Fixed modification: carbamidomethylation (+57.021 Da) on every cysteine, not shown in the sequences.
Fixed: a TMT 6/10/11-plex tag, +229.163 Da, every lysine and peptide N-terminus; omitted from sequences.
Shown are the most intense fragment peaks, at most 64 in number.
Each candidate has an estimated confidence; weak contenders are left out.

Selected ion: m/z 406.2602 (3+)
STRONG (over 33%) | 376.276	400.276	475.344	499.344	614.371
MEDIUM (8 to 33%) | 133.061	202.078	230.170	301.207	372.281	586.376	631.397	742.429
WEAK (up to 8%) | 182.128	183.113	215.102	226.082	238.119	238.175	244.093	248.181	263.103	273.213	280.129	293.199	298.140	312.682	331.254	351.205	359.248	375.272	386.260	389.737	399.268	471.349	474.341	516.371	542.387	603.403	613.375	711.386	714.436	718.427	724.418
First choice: AVVDQVK
ID confidence: 98%
Elemental formula: C49[13C]8H99N11[15N]2O15; Theoretical neutral mass: 1215.7593 Da; Intensity explained: 83%; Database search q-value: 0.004; Order not fixed by the main ion series: none
Fragment assignments: 376.276 = y1; 475.344 = y2; 238.175 = y2^2; 603.403 = y3; 718.427 = y4; 301.207 = b1; 400.276 = b2; 499.344 = b3; 614.371 = b4; 742.429 = b5; 359.248 = y1-NH3; 586.376 = y3-NH3; 351.205 = y4-NH3^2; 724.418 = b5-H2O; 273.213 = a1; 372.281 = a2; 471.349 = a3; 714.436 = a5; 215.102 = int(VD); 244.093 = int(DQ); 230.170 = cleaved tag

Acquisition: Biological source: Chryseobacterium sp. P567. Conditions of this sample: strain: WX1; material: cells; time: 24 h; medium: doxycycline degradation medium. For digestion, trypsin was used. Which instrument and fragmentation? Orbitrap Exploris 480 and HCD.